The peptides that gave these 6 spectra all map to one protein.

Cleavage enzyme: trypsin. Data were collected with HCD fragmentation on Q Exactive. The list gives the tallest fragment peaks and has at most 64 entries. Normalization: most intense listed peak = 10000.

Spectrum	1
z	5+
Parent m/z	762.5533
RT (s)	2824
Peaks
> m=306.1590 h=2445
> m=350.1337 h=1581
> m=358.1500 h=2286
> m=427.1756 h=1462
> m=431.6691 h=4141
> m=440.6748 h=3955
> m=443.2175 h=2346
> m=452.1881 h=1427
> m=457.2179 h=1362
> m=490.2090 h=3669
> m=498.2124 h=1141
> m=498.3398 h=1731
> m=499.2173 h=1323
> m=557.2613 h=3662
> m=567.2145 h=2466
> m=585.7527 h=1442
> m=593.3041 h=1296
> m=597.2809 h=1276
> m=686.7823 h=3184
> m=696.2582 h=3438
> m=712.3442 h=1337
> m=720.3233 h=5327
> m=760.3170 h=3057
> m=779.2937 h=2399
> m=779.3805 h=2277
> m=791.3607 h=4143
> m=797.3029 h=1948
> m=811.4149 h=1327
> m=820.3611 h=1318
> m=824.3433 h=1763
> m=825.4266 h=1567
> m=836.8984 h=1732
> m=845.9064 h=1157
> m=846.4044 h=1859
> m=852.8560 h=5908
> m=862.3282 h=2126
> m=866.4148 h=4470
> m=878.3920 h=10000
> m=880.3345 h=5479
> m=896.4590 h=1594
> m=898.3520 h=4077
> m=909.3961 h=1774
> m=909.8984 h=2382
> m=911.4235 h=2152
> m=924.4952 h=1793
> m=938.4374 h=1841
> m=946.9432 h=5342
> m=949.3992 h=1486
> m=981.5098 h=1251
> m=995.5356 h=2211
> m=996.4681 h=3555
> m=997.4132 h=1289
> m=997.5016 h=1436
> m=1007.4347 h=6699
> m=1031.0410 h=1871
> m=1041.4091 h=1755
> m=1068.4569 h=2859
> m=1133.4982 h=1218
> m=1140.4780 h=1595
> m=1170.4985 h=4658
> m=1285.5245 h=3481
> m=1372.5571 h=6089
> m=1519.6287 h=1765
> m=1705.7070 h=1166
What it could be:
1. GHGAEDETTVALTIASHMAVLGGAFSDYESAYNHMR (prob. 0.99)
Assigned peaks: 878.3920 [y7], 1007.4347 [y8], 1372.5571 [y11], 852.8560 [y15²⁺], 880.3345 [b9-H2O], 946.9432 [b19²⁺], 720.3233 [y5], 1170.4985 [y9], 791.3607 [y6], 898.3520 [b9], 440.6748 [b9-H2O²⁺], 490.2090 [b10-H2O²⁺], 557.2613 [y4], 996.4681 [b20²⁺], 1285.5245 [y10], 696.2582 [b7], 686.7823 [y11²⁺], 760.3170 [y12²⁺], 1068.4569 [b11], 567.2145 [b6], 306.1590 [y2], 779.2937 [b8-H2O], 909.8984 [y16²⁺ iso1], 443.2175 [y3], 911.4235 [b18²⁺], 797.3029 [b8], 846.4044 [b17²⁺ iso1], 909.3961 [y16²⁺], 1519.6287 [y12], 824.3433 [y14²⁺], 836.8984 [b17-H2O²⁺], 350.1337 [internal FSD], 427.1756 [internal ASHM], 585.7527 [y9²⁺], 452.1881 [b5], 499.2173 [b10²⁺], 997.4132 [b10], 845.9064 [b17²⁺]

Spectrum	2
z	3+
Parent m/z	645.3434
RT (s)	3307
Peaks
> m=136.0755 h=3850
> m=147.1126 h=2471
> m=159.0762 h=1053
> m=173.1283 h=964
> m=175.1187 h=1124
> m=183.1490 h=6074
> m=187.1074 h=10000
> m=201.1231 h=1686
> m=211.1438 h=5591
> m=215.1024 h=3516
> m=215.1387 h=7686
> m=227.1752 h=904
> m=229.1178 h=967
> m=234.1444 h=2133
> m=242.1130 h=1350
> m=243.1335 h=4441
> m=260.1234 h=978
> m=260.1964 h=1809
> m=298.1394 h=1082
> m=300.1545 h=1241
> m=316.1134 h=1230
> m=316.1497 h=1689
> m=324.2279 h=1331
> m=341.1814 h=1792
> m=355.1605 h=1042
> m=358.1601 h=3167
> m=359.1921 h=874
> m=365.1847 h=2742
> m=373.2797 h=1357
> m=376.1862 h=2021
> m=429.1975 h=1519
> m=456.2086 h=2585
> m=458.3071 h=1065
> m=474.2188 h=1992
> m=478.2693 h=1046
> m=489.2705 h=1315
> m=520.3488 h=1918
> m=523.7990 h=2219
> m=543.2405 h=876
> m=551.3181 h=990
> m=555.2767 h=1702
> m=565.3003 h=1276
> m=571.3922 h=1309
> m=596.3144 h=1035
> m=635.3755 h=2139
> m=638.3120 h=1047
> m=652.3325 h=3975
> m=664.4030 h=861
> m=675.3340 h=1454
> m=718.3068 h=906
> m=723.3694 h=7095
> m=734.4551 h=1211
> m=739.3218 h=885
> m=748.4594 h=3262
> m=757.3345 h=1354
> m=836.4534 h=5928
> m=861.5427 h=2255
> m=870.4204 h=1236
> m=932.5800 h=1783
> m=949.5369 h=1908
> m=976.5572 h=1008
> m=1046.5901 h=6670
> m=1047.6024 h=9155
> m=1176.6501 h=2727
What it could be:
1. DVTGTVDSIPLIASSIMSK (prob. 0.99)
Assigned peaks: 187.1074 [a2], 723.3694 [y7], 1046.5901 [y10], 183.1490 [internal IP-CO], 836.4534 [y8], 211.1438 [internal IP], 652.3325 [y6], 215.1024 [b2], 365.1847 [y3], 456.2086 [b5-H2O], 147.1126 [y1], 523.7990 [y10²⁺], 234.1444 [y2], 474.2188 [b5], 949.5369 [y9], 555.2767 [b6-H2O], 316.1497 [b3], 201.1231 [internal VT], 757.3345 [b8-H2O], 242.1130 [internal TGT-H2O], 324.2279 [internal IPL], 565.3003 [y5], 870.4204 [b9-H2O], 298.1394 [b3-H2O], 159.0762 [internal TG], 478.2693 [y4], 355.1605 [b4-H2O], 260.1234 [internal TGT], 173.1283 [internal VT-CO], 227.1752 [internal LI], 359.1921 [internal VTGT]
Probably mixed in: IEDALIDFLLK, 2+, precursor 645.37. Ions: 243.1335 [b2], 260.1964 [y2], 358.1601 [b3], 373.2797 [y3], 429.1975 [b4], 520.3488 [y4], 635.3755 [y5], 748.4594 [y6], 861.5427 [y7], 932.5800 [y8], 1047.6024 [y9], 1176.6501 [y10]

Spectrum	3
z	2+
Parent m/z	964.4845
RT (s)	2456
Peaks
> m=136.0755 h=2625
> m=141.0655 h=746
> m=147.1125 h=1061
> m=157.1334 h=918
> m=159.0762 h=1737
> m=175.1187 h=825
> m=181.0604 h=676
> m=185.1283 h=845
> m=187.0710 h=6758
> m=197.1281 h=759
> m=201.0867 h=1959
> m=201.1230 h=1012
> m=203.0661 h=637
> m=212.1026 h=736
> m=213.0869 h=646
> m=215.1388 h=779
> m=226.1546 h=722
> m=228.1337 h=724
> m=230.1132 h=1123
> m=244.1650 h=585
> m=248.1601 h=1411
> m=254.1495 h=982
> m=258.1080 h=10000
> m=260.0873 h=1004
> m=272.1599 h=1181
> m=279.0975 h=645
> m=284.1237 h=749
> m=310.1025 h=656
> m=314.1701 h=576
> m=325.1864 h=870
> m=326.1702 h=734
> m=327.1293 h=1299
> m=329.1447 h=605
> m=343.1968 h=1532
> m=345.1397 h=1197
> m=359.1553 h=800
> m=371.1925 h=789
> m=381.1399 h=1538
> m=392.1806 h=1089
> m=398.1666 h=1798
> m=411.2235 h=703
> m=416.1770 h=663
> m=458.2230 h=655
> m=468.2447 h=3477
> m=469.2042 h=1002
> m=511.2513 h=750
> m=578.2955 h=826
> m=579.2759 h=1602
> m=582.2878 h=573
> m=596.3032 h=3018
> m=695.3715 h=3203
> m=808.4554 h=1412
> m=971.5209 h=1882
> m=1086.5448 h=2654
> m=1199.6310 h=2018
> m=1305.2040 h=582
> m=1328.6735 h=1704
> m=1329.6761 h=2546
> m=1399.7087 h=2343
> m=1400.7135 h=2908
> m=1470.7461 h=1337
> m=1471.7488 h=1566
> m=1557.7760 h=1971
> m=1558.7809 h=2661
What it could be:
1. GEALSAAEIDYIVQGYTK (prob. 0.99)
Assigned peaks: 258.1080 [b3], 187.0710 [b2], 468.2447 [y4], 695.3715 [y6], 596.3032 [y5], 1400.7135 [y12 iso1], 1558.7809 [y14 iso1], 1086.5448 [y9], 136.0755 [imm Y], 1329.6761 [y11 iso1], 1399.7087 [y12], 1199.6310 [y10], 1557.7760 [y14], 201.0867 [internal EA], 971.5209 [y8], 159.0762 [a2], 1328.6735 [y11], 579.2759 [y5-NH3], 1471.7488 [y13 iso1], 343.1968 [a4], 808.4554 [y7], 248.1601 [y2], 1470.7461 [y13], 272.1599 [internal ALS], 230.1132 [a3], 392.1806 [internal IDY], 147.1125 [y1], 201.1230 [internal LS], 254.1495 [internal ALS-H2O], 157.1334 [internal AL-CO], 185.1283 [internal AL], 578.2955 [y5-H2O], 359.1553 [internal SAAE], 371.1925 [b4], 511.2513 [b6-H2O], 228.1337 [internal VQ], 411.2235 [y3], 458.2230 [b5], 279.0975 [internal DY], 314.1701 [internal EAL], 582.2878 [b7-H2O]

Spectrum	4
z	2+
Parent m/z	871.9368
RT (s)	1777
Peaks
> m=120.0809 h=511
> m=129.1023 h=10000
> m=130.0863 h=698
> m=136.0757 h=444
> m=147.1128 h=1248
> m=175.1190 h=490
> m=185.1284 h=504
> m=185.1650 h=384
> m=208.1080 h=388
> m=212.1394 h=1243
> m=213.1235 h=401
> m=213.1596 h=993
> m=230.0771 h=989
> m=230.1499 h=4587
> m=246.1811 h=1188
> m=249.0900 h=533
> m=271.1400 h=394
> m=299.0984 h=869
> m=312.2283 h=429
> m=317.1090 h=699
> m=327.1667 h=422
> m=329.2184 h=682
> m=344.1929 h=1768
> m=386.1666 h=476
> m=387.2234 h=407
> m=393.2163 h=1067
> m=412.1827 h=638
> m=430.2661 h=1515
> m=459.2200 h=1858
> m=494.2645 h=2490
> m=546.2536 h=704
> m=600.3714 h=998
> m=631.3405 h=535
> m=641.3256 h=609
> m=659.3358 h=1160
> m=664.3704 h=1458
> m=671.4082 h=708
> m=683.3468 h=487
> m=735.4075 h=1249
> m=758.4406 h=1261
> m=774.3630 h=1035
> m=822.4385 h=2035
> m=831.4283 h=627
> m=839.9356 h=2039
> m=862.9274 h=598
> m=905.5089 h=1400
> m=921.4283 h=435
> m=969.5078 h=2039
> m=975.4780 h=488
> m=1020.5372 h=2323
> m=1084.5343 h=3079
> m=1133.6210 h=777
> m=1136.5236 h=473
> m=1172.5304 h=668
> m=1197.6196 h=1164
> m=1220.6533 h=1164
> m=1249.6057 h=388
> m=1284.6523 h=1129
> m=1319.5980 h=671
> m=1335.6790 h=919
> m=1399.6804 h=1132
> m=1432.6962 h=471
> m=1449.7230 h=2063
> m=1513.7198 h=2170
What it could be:
1. TKNDSIDFSAGITM[Oxidation]VK (prob. 0.99)
Assigned peaks: 129.1023 [y1-H2O], 230.1499 [b2], 1084.5343 [y10], 494.2645 [y4], 1020.5372 [y10-CH4SO], 1513.7198 [y14], 1449.7230 [y14-CH4SO], 839.9356 [p-CH4SO²⁺], 969.5078 [y9], 822.4385 [y8], 459.2200 [b4], 344.1929 [b3], 430.2661 [y4-CH4SO], 664.3704 [y6], 905.5089 [y9-CH4SO], 758.4406 [y8-CH4SO], 735.4075 [y7], 147.1128 [y1], 212.1394 [b2-H2O], 246.1811 [y2], 1197.6196 [y11], 1220.6533 [y12-CH4SO], 659.3358 [b6], 1399.6804 [y13], 1284.6523 [y12], 393.2163 [y3], 774.3630 [b7], 600.3714 [y6-CH4SO], 230.0771 [internal ND], 1335.6790 [y13-CH4SO], 299.0984 [internal NDS-H2O], 1133.6210 [y11-CH4SO], 671.4082 [y7-CH4SO], 546.2536 [b5], 317.1090 [internal NDS], 130.0863 [y1-NH3], 329.2184 [y3-CH4SO], 641.3256 [b6-H2O], 862.9274 [p-H2O²⁺], 631.3405 [a6], 249.0900 [internal TM[Oxidation]], 120.0809 [imm F], 1136.5236 [b11], 921.4283 [b8], 327.1667 [b3-NH3], 213.1235 [b2-NH3], 1249.6057 [b12]

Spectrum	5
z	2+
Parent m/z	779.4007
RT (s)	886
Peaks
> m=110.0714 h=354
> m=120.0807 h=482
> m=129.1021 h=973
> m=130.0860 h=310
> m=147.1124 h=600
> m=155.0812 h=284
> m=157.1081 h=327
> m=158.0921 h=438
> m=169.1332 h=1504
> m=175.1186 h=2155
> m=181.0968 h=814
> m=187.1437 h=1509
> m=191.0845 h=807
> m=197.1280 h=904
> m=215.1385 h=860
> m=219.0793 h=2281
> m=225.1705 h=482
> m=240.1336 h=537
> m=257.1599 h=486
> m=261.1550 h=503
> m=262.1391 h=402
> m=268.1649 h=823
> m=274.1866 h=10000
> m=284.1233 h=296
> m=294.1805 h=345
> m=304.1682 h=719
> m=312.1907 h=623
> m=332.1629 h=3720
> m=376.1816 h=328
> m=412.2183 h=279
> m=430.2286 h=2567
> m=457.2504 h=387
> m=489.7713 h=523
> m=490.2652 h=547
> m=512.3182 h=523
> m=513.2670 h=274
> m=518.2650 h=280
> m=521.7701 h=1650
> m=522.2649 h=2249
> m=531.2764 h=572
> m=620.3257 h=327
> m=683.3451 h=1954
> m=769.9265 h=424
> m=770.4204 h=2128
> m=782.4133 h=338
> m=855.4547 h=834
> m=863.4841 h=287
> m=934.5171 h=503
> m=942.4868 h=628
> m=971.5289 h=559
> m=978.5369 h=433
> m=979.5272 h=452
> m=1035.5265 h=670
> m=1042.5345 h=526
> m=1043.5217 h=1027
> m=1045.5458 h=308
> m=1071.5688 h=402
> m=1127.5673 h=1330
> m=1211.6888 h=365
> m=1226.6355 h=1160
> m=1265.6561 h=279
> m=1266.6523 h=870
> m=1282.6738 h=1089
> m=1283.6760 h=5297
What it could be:
1. M[Oxidation]AIVGQSPNLTPADK (prob. 0.99)
Assigned peaks: 332.1629 [b3], 430.2286 [y4], 219.0793 [b2], 1127.5673 [y11], 1226.6355 [y12], 129.1021 [y1-H2O], 855.4547 [y8], 268.1649 [b3-CH4SO], 191.0845 [a2], 304.1682 [a3], 942.4868 [y9], 312.1907 [internal LTP], 147.1124 [y1], 531.2764 [y5], 262.1391 [y2], 294.1805 [internal LTP-H2O], 130.0860 [y1-NH3], 284.1233 [internal PAD], 155.0812 [b2-CH4SO], 412.2183 [y4-H2O], 513.2670 [y5-H2O]

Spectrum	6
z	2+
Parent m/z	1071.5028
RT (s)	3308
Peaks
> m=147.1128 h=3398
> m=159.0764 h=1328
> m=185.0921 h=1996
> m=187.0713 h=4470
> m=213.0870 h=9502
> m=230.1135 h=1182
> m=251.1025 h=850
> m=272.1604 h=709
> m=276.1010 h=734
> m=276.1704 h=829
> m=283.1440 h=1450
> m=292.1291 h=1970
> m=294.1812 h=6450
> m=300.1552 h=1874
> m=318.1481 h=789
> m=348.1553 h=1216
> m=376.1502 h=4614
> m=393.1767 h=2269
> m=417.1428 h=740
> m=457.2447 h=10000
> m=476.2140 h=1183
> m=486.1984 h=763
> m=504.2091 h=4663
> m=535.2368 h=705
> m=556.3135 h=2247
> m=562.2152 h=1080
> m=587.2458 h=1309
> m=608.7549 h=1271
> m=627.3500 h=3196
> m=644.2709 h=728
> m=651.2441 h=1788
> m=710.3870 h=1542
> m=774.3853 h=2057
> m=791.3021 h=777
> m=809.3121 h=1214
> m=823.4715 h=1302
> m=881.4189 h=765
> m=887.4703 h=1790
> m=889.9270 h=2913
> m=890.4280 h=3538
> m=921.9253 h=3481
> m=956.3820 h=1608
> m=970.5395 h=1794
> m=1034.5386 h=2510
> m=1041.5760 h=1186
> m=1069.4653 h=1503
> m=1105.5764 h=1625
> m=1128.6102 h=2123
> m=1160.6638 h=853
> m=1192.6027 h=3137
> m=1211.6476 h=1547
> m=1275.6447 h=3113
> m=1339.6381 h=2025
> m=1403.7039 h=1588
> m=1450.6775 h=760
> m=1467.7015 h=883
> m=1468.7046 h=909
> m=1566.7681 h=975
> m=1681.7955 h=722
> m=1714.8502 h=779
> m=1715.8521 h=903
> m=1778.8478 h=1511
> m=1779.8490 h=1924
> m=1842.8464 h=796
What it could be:
1. GEIPDYQM[Oxidation]SAFLM[Oxidation]AVYFK (prob. 0.99)
Assigned peaks: 457.2447 [y3], 213.0870 [internal PD], 294.1812 [y2], 504.2091 [internal PDYQ], 376.1502 [internal PDY], 187.0713 [b2], 890.4280 [y15-CH4SO²⁺ iso1], 921.9253 [y15²⁺], 147.1128 [y1], 627.3500 [y5], 1192.6027 [y10], 1275.6447 [y11-CH4SO], 889.9270 [y15-CH4SO²⁺], 1034.5386 [y8], 556.3135 [y4], 1128.6102 [y10-CH4SO], 774.3853 [y6], 1339.6381 [y11], 185.0921 [internal PD-CO], 292.1291 [internal YQ], 1779.8490 [y15-CH4SO iso1], 300.1552 [b3], 970.5395 [y8-CH4SO], 887.4703 [y7], 651.2441 [internal PDYQM[Oxidation]], 1105.5764 [y9], 1403.7039 [y12-CH4SO], 710.3870 [y6-CH4SO], 1778.8478 [y15-CH4SO], 159.0764 [a2], 823.4715 [y7-CH4SO], 1041.5760 [y9-CH4SO], 1566.7681 [y13-CH4SO], 1468.7046 [y12 iso1], 1467.7015 [y12], 276.1704 [y2-H2O], 1842.8464 [y15], 318.1481 [internal M[Oxidation]AV], 1450.6775 [y12-NH3], 276.1010 [internal QM[Oxidation]], 1681.7955 [y14-CH4SO], 272.1604 [a3]

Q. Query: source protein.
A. Pyrimidine-nucleoside phosphorylase (Cthe_0678, A3DD84, Acetivibrio thermocellus).

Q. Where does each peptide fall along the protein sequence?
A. GEALSAAEIDYIVQGYTK (13-30), GEIPDYQMSAFLMAVYFK (31-48), MAIVGQSPNLTPADK (148-162), DVTGTVDSIPLIASSIMSK (169-187), GHGAEDETTVALTIASHMAVLGGAFSDYESAYNHMR (262-297), TKNDSIDFSAGITMVK (367-382).

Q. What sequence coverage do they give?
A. Out of 433 residues, 122; that is 28%.